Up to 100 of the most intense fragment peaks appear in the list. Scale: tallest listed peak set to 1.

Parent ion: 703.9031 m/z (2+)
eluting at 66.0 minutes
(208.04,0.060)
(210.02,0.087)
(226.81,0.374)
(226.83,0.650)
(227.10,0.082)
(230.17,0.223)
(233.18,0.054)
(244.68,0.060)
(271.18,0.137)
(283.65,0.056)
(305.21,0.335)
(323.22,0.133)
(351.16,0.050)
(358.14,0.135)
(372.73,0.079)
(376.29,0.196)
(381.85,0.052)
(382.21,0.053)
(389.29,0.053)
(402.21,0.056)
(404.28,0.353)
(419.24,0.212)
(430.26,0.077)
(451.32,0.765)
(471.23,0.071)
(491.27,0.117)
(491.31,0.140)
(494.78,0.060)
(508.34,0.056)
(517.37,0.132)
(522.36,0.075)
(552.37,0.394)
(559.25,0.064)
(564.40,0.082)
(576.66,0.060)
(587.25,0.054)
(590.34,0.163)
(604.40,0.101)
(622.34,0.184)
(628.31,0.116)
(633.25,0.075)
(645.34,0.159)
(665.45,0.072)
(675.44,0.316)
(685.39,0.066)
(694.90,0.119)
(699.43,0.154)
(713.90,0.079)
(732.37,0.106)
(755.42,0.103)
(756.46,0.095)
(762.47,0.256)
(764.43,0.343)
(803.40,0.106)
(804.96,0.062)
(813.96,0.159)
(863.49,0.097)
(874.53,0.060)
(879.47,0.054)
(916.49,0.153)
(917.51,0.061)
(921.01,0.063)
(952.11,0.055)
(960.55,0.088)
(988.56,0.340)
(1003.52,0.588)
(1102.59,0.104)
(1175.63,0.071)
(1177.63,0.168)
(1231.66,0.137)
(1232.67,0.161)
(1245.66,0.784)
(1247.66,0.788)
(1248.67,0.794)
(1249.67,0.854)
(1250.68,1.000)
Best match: (+304.21)-VSLASPEMIR
Estimated confidence: very high, 99%
Modifications: a TMTpro tag on the N-terminus | Calculated mass: 1405.7924 Da | Order taken from the database: P6-E7, M8-R10
Labelled peaks: 271.18 is y2-NH3, 305.21 is whole tag, 358.14 is int(PEM), 376.29 is a1, 404.28 is b1, 419.24 is y3, 471.23 is int(PEMI), 491.31 is b2, 604.40 is b3, 628.31 is y5-NH3, 645.34 is y5, 675.44 is b4, 694.90 is parent-H2O²⁺, 732.37 is y6, 762.47 is b5, 803.40 is y7, 916.49 is y8, 988.56 is b7, 1003.52 is y9

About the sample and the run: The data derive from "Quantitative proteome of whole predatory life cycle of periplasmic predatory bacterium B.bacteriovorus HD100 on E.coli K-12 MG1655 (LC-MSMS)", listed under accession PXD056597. Derived from Bdellovibrio bacteriovorus HD100. The sample: strain: HD100 and K-12 MG1655; material: cell pellet; genotype: wild type; medium: Ca/HEPES buffer. Digested with trypsin. Analysis was carried out on Orbitrap Fusion Lumos.